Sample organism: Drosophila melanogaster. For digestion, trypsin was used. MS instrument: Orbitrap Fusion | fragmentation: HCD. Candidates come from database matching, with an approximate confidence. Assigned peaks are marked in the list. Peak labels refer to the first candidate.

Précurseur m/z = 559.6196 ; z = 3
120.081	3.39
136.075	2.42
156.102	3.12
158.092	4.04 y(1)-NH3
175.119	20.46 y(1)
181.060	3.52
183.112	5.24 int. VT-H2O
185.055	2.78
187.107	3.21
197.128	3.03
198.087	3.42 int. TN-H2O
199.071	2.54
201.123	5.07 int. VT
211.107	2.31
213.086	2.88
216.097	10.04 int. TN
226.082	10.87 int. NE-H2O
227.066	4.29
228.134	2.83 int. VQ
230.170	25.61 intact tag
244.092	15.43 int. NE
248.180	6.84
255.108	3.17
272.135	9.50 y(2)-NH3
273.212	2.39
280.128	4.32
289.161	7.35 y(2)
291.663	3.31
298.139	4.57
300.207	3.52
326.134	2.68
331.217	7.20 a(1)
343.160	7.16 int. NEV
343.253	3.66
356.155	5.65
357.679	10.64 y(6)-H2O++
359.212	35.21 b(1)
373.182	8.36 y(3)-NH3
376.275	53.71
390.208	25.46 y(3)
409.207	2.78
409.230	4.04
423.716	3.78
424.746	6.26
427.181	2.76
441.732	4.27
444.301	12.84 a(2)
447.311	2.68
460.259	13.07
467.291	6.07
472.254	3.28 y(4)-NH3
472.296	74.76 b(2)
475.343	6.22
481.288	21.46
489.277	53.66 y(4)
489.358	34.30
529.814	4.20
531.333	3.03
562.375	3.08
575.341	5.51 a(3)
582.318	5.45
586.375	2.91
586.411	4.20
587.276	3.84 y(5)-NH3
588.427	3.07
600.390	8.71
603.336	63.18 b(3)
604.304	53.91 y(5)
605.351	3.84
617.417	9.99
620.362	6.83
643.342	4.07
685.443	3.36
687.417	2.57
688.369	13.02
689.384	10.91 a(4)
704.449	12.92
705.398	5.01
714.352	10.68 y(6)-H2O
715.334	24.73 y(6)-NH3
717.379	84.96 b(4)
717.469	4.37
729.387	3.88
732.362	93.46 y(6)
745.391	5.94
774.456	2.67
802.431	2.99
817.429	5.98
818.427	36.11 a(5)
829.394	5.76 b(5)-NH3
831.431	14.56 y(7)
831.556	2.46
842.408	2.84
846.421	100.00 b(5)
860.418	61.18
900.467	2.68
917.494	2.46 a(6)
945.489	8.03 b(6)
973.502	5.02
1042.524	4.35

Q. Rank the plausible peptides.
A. [TMT6plex]-EIMNEVQDVTNR 0.99

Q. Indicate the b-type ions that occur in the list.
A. b1, b2, b3, b4, b5 and b6.

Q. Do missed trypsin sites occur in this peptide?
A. Missed cleavages: none.

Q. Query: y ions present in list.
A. y1, y2, y3, y4, y5, y6 and y7.